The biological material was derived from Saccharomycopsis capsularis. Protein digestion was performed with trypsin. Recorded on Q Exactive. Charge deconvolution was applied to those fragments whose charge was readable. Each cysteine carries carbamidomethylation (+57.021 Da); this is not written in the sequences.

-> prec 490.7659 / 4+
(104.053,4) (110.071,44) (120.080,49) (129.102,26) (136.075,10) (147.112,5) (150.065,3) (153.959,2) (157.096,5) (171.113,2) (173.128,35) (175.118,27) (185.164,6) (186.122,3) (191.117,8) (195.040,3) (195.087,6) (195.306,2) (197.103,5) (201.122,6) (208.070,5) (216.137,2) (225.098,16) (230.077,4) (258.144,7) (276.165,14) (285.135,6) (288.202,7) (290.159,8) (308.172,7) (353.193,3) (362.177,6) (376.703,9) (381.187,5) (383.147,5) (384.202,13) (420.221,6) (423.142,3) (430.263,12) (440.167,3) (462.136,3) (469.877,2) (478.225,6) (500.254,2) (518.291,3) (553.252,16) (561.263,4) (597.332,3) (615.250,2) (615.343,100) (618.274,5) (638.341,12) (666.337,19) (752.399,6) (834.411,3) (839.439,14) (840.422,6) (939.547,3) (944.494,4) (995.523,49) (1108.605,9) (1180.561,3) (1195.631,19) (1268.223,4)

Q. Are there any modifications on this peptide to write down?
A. No reportable modification.

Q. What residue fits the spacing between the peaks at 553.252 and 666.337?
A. The two peaks differ by 113.085; this matches leucine or isoleucine (L/I), residue mass 113.084.

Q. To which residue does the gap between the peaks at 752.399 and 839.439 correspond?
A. They sit 87.040 apart, and that matches serine (S) (residue mass 87.032).

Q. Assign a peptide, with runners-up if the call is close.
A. MNHGLLVSLGVSHPTLER, probability 0.99

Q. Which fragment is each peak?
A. 104.053 -> imm M | 110.071 -> imm H | 129.102 -> internal GV-CO | 157.096 -> internal GV | 171.113 -> internal GL | 173.128 -> internal SL-CO | 175.118 -> y1 | 195.087 -> internal HG | 197.103 -> internal SH-CO | 201.122 -> internal SL | 225.098 -> internal SH | 258.144 -> internal SLG | 308.172 -> y5++ | 376.703 -> y6++ | 381.187 -> internal GVSH | 383.147 -> b3 | 420.221 -> y7++ | 423.142 -> b4-NH3 | 440.167 -> b4 | 518.291 -> y4 | 553.252 -> b5 | 597.332 -> y5-H2O | 615.343 -> y5 | 638.341 -> a6 | 666.337 -> b6 | 752.399 -> y6 | 839.439 -> y7 | 995.523 -> y9 | 1108.605 -> y10 | 1195.631 -> y11

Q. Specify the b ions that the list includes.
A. b3, b4, b5 and b6.